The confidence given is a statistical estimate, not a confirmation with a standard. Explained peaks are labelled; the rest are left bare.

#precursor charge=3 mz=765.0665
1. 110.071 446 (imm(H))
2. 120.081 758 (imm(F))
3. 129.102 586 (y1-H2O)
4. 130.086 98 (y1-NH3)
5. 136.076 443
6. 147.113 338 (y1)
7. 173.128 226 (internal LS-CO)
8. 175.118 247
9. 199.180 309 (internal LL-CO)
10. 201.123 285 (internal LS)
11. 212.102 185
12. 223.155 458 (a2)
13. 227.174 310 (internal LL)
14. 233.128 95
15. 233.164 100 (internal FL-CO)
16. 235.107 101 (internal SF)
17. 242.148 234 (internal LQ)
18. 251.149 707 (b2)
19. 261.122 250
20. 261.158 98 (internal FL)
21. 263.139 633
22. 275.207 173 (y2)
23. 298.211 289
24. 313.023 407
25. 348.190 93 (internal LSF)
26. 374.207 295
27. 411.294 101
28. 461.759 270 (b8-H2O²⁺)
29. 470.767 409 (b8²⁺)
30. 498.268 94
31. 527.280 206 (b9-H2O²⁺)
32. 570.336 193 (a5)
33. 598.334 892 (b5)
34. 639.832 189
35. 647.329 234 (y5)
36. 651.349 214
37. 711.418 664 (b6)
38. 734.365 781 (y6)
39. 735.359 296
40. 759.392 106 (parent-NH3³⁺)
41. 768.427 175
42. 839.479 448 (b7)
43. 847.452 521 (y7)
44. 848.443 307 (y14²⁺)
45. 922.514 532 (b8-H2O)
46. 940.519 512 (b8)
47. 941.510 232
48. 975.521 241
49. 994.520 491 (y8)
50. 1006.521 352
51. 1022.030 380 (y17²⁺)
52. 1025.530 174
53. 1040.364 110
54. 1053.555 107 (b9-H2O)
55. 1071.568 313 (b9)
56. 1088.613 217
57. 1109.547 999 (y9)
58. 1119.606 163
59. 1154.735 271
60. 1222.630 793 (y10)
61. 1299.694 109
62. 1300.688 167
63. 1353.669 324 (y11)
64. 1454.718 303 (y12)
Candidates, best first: {"HLSFLLQTMLDFLSDQEKK": "99%"}
Mods: none; Formula: C104H165N25O31S; Calculated monoisotopic mass: 2292.1824 Da; Precursor error: -2.1 ppm; Intensity explained: 72%; Bond coverage: 13 of 18; Protein match: Trafficking protein particle complex subunit 9 (TRAPPC9, Q96Q05); Taxon: Homo sapiens; Observed mass: 2292.178 Da; Residues whose order the peaks leave open: H1-L2, S3-L5, D15-E17

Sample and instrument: The sample material stems from Homo sapiens. Proteins were proteolysed with trypsin. Fragmentation was done with HCD.